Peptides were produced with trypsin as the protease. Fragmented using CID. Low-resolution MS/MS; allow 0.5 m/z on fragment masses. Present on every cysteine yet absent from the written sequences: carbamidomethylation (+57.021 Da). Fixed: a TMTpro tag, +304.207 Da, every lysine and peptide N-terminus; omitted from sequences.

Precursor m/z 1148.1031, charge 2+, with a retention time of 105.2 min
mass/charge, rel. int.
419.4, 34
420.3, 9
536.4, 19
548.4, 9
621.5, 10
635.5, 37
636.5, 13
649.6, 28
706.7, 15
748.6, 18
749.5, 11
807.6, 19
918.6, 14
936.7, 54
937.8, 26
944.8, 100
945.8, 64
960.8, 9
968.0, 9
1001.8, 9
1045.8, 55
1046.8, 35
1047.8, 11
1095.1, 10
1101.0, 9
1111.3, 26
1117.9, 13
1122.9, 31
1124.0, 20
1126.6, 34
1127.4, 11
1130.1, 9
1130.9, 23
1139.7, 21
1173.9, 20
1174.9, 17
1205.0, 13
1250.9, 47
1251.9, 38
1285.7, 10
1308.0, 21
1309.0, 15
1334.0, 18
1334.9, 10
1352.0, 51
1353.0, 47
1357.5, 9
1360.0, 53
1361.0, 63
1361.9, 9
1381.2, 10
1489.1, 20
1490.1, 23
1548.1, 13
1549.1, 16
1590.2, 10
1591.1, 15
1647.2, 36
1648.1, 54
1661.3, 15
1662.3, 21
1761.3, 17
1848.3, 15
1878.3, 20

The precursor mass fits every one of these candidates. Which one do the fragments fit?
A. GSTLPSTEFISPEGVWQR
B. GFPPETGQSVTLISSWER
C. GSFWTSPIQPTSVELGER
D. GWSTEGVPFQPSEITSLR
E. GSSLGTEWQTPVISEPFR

GSSLGTEWQTPVISEPFR, listed as E.

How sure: 99%
Fragment assignments:
- 419.4: y3
- 420.3: y3 isotope
- 536.4: b3
- 548.4: y4
- 621.5: a4
- 635.5: y5
- 636.5: y5 isotope
- 649.6: b4
- 706.7: b5
- 748.6: y6
- 749.5: y6 isotope
- 807.6: b6
- 918.6: b7-H2O
- 936.7: b7
- 937.8: b7 isotope
- 944.8: y8
- 945.8: y8 isotope
- 1045.8: y9
- 1046.8: y9 isotope
- 1122.9: b8
- 1124.0: b8 isotope
- 1173.9: y10
- 1174.9: y10 isotope
- 1250.9: b9
- 1251.9: b9 isotope
- 1334.0: b10-H2O
- 1352.0: b10
- 1353.0: b10 isotope
- 1360.0: y11
- 1489.1: y12
- 1490.1: y12 isotope
- 1548.1: b12
- 1590.2: y13
- 1647.2: y14
- 1661.3: b13